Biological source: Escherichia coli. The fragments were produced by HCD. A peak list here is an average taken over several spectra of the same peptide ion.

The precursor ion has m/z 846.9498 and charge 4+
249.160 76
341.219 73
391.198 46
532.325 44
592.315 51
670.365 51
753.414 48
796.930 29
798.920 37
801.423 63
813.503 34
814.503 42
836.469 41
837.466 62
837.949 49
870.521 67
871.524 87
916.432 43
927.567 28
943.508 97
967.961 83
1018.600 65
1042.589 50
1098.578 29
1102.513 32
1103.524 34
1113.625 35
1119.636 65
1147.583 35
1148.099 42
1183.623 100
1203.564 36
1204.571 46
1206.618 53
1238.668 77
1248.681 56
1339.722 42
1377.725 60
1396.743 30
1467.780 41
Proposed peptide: YIGN(deam)IKLFASHSTIELPKGMPGEVLQHFTR (prob. 0.60); or other (prob. 0.40)
Ions assigned: 249.160: a2+, 341.219: int VLQ, 592.315: y10++, 798.920: y14++, 943.508: b17++, 1183.623: y10+